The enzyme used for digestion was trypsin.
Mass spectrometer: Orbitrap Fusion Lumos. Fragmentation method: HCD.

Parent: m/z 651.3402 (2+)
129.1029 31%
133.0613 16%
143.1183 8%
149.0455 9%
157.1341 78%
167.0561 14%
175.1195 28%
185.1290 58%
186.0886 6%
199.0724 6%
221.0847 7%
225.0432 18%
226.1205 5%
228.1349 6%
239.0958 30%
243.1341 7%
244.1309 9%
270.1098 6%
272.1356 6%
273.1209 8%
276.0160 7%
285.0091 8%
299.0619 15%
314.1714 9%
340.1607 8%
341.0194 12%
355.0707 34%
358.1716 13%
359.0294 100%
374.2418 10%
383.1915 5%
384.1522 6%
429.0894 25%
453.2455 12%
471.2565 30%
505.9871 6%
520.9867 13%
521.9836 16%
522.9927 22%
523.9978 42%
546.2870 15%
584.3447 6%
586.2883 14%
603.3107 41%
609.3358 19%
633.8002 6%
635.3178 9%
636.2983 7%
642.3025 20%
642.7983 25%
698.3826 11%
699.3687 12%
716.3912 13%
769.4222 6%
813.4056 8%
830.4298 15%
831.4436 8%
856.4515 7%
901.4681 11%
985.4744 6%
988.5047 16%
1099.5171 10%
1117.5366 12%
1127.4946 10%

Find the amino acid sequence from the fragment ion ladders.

With a charge of 2+, the precursor at m/z 651.3402 amounts to 1300.666 Da as a neutral molecule.

y series from the C-terminal end, starting value H2O + H+ (19.018):
y1 133.0613: +114.0435 = N
y3 374.2418: +241.1805 = a gap (could be K + L/I, in either order)
y5 546.2870: +172.0452 = a gap (could be D + G, in either order)
y6 603.3107: +57.0237 = G
y7 716.3912: +113.0805 = L/I
y8 830.4298: +114.0386 = N
y9 901.4681: +71.0383 = A
y10 988.5047: +87.0366 = S
y11 1117.5366: +129.0319 = E
Final y -> MH+: 184.14 = a gap (could be A + L/I, in either order)

b series (read from the N-terminus; start 1.007, a proton):
b2 185.1290: +184.1217 = a gap (could be A + L/I, in either order)
b3 314.1714: +129.0424 = E
b 586.2883: +272.1169 = residues left unassigned
b 699.3687: +113.0804 = L/I
b 813.4056: +114.0369 = a gap consistent with N, or G + G

The complement of y 546.2870 lies 57.01 from b 813.4056: G
The complement of y 374.2418 lies 115.03 from b 813.4056: D

So far the sequence reads <gap 184.1217>ESANLGGD<gap 241.1805>N, with masses in place of the unread parts. I and L are not distinguished.

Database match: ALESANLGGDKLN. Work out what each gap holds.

184.1217 Da is AL, whose residues add up to 184.121.
241.1805 Da is KL, whose residues add up to 241.179.
The peptide's calculated mass is 1300.662 Da.

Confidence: very high, 99%
Assignments: 133.0613 [y1 +N], 374.2418 [y3 +KL], 546.2870 [y5 +GD], 603.3107 [y6 +G], 716.3912 [y7 +L], 830.4298 [y8 +N], 901.4681 [y9 +A], 988.5047 [y10 +S], 1117.5366 [y11 +E], 185.1290 [b2 +AL], 314.1714 [b3 +E], 586.2883 [b6 +SAN], 699.3687 [b7 +L], 813.4056 [b9 +GG], 228.1349 [y2-H2O], 471.2565 [y4-H2O], 698.3826 [y7-H2O], 1099.5171 [y11-H2O], 383.1915 [b4-H2O], 157.1341 [a2], 273.1209 [int(SAN)], 358.1716 [int(GGDK)]